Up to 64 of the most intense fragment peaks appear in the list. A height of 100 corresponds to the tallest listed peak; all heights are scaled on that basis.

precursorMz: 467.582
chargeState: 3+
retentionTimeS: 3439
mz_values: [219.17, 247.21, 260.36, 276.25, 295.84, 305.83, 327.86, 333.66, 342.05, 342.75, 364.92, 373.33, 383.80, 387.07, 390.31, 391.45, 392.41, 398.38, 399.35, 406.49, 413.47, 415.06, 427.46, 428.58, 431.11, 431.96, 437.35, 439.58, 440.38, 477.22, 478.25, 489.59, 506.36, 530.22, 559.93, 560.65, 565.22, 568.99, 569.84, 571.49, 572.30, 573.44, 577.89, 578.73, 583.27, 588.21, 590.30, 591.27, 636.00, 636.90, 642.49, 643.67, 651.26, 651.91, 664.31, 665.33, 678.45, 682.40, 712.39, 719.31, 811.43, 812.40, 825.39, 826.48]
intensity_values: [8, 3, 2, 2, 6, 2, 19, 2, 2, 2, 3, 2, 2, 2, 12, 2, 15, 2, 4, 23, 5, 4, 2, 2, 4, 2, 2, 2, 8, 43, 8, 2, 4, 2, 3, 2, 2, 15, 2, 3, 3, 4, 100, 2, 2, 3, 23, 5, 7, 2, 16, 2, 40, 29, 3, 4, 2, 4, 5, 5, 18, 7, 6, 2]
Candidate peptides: {"VFGH(cam)ALEISNTR": "70%"}
Matched peaks: 577.89 y10++, 477.22 y4, 651.26 y11++, 590.30 y5, 406.49 b7++, 811.43 b7, 642.49 y11-H2O++, 568.99 y10-H2O++, 390.31 y3, 478.25 y4 M+1, 219.17 a2, 812.40 b7 M+1, 591.27 y5 M+1, 719.31 y6, 506.36 b9++, 682.40 b6, 247.21 b2, 664.31 b6-H2O, 391.45 y3 M+1

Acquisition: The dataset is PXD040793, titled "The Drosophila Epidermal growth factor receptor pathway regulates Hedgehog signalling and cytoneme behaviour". The sample was taken from Drosophila melanogaster. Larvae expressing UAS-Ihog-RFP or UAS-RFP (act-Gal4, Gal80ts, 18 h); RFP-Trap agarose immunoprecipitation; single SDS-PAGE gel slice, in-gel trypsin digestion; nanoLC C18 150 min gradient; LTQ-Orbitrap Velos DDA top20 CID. Sample details: material: whole larvae; genotype: act-Gal4, Gal80ts > UAS-Ihog-RFP; treatment: RFP-Trap pull-down of Ihog-RFP; time: 18 h transgene expression; extract: RFP-Trap immunoprecipitate. The protease used was trypsin. How were the spectra acquired? On LTQ Orbitrap Velos, using CID. Low-resolution MS/MS; allow 0.5 m/z on fragment masses.